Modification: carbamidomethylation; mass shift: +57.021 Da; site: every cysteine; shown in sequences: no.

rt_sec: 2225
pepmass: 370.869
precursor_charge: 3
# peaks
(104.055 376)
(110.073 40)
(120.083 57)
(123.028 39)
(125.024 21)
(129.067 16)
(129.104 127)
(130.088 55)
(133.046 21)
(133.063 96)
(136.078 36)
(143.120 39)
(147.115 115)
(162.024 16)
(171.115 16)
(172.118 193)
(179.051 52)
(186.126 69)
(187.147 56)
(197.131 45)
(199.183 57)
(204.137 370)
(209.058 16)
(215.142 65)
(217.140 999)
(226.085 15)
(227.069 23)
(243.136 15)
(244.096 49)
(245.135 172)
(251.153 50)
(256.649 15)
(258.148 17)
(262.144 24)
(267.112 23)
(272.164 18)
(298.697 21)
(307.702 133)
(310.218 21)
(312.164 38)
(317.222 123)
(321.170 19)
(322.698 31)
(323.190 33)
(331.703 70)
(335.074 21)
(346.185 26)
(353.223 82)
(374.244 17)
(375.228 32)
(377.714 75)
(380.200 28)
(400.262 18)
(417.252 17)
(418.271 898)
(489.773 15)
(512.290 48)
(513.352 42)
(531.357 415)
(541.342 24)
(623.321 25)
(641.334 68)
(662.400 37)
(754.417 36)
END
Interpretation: DQIIEHLDK (0.90)
Chemical formula: C48H79N13O17; Calculated mass: 1109.5717 Da; Intensity explained: 14%; Bonds covered: 7 of 8; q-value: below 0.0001; Residues the ladder does not order: D1-Q2
Peak identities:
y1-H2O: 129.10
y1: 147.12
y6^2+: 377.71
y5: 641.33
y1-NH3: 130.09
b2: 244.10
y4: 512.29
imm. H: 110.07
y5-H2O^2+: 312.16
y6: 754.42
y3: 375.23
y5-H2O: 623.32
y2: 262.14
b2-NH3: 227.07
y5^2+: 321.17
b2-H2O: 226.09
y4^2+: 256.65
y8-NH3^2+: 489.77

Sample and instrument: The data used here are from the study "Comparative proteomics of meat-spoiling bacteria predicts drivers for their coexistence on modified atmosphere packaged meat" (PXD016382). The sample: material: bacterial cells; medium: meat simulation medium; time: exponential growth phase. Cleaved with trypsin. The measurements used Q Exactive HF-X as the mass spectrometer and HCD for fragmentation.